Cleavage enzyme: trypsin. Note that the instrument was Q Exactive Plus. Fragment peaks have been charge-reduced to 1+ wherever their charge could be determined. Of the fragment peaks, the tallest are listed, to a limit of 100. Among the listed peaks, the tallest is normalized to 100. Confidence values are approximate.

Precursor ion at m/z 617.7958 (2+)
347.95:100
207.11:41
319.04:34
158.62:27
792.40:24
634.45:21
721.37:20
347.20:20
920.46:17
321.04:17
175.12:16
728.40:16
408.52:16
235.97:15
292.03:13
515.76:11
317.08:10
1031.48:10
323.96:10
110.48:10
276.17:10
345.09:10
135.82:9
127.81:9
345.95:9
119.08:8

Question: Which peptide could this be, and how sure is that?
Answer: GEQQAM[+15.9949]QVATR, probability 99%

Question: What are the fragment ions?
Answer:
y1	175.12
y2	276.17
y3	347.20
y9-H2O++	515.76
y6	721.37
y7-CH4SO	728.40
y8	920.46
y9-NH3	1031.48

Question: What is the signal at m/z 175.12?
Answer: m/z 175.12, ion y1, the last residue (R), charge 1+.